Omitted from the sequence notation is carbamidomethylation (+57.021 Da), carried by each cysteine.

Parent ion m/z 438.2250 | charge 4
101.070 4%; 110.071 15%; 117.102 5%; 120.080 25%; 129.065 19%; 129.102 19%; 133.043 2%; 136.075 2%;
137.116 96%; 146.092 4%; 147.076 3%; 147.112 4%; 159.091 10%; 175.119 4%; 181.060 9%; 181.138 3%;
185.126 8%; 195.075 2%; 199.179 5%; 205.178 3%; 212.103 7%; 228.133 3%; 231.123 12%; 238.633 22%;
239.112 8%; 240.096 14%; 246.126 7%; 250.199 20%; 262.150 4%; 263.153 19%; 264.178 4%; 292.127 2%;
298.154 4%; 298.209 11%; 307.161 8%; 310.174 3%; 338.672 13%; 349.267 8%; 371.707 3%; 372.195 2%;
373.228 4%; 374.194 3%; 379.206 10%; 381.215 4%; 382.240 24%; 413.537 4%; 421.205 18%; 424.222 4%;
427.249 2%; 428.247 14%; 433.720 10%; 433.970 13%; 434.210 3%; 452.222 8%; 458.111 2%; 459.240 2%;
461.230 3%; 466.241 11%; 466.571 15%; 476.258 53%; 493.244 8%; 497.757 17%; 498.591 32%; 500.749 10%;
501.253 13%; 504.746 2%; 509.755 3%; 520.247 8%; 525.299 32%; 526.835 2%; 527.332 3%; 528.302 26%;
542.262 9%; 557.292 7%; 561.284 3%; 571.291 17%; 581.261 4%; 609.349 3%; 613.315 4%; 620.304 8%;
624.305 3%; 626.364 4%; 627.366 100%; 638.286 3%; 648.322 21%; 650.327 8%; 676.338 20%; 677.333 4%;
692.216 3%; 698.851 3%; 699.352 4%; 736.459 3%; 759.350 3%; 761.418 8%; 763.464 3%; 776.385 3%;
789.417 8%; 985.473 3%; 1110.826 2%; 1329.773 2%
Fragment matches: y1 +R at 175.12 | y3 +GF at 379.21 | y4 +P at 476.26 | y4^2+ at 238.63 | y5 +H at 613.32 | y5^2+ at 307.16 | y8 +DEK at 985.47 | y8^2+ at 493.24 | y9^2+ +K at 557.29 | y10^2+ +W at 650.33 | y11^2+ +P at 698.85 | y11^3+ at 466.24 | y12^3+ +P at 498.59 | y4-NH3 at 459.24 | b2-H2O at 239.11 | b2-NH3 at 240.10 | b4-NH3 at 434.21 | b6-H2O^2+ at 374.19 | b11-H2O^2+ at 677.33 | a1 at 101.07 | parent-H2O^4+ at 433.72 | parent-NH3^4+ at 433.97 | Imm-H at 110.07 | Imm-F at 120.08 | Imm-W at 159.09 | y11^3+ isotope at 466.57 | y11^2+ isotope at 699.35
Peptide call: QQPPWKDEKHPGFR
Assignment confidence: 0.99
Precursor error: -2.2 ppm
Share of listed intensity explained: 29%
Backbone bonds with an ion: 9 of 13
Taxon: Homo sapiens
Residues the ladder does not order: D7-K9, G12-F13

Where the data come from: Sample organism: Homo sapiens. Experimental condition: extract: whole proteome; method: triplex SILAC (light/medium/heavy), basic reversed-phase fractionation, Q Exactive; silac mix: light lenalidomide 1 uM, medium lenalidomide 10 uM, heavy DMSO; fraction: 23. The peptides result from digestion with trypsin. Fragmentation: HCD.